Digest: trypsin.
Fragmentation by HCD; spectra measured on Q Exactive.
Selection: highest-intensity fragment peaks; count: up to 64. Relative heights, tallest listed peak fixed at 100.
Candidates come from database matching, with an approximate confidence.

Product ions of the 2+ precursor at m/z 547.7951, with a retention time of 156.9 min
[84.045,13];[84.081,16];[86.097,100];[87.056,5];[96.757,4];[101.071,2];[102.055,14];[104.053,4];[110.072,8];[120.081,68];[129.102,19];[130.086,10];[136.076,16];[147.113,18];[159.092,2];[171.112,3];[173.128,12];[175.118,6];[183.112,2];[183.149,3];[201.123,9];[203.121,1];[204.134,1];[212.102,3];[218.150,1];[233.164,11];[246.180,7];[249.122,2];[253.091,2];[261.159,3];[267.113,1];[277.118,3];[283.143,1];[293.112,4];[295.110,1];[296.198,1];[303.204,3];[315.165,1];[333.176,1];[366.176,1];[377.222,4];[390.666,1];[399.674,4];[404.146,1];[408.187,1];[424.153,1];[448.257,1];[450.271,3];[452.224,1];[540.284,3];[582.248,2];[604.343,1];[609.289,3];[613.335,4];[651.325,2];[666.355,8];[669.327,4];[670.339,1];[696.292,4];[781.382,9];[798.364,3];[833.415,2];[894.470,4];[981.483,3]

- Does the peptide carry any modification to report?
  No, there is none to report.

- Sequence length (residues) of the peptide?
  Number of residues: 9.

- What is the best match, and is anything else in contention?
    ISIDTINYR - confident, 99%

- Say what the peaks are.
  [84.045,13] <n/a>;[84.081,16] <n/a>;[86.097,100] <imm. L/I>;[87.056,5] <imm. N>;[96.757,4] <n/a>;[101.071,2] <n/a>;[102.055,14] <n/a>;[104.053,4] <n/a>;[110.072,8] <n/a>;[120.081,68] <n/a>;[129.102,19] <n/a>;[130.086,10] <n/a>;[136.076,16] <imm. Y>;[147.113,18] <n/a>;[159.092,2] <n/a>;[171.112,3] <n/a>;[173.128,12] <a2>;[175.118,6] <y1>;[183.112,2] <b2-18>;[183.149,3] <n/a>;[201.123,9] <b2>;[203.121,1] <n/a>;[204.134,1] <n/a>;[212.102,3] <n/a>;[218.150,1] <n/a>;[233.164,11] <n/a>;[246.180,7] <n/a>;[249.122,2] <n/a>;[253.091,2] <n/a>;[261.159,3] <n/a>;[267.113,1] <n/a>;[277.118,3] <n/a>;[283.143,1] <n/a>;[293.112,4] <n/a>;[295.110,1] <n/a>;[296.198,1] <b3-18>;[303.204,3] <n/a>;[315.165,1] <n/a>;[333.176,1] <n/a>;[366.176,1] <n/a>;[377.222,4] <n/a>;[390.666,1] <n/a>;[399.674,4] <n/a>;[404.146,1] <n/a>;[408.187,1] <n/a>;[424.153,1] <n/a>;[448.257,1] <n/a>;[450.271,3] <n/a>;[452.224,1] <y3>;[540.284,3] <n/a>;[582.248,2] <n/a>;[604.343,1] <n/a>;[609.289,3] <n/a>;[613.335,4] <n/a>;[651.325,2] <n/a>;[666.355,8] <y5>;[669.327,4] <n/a>;[670.339,1] <n/a>;[696.292,4] <n/a>;[781.382,9] <y6>;[798.364,3] <n/a>;[833.415,2] <n/a>;[894.470,4] <y7>;[981.483,3] <n/a>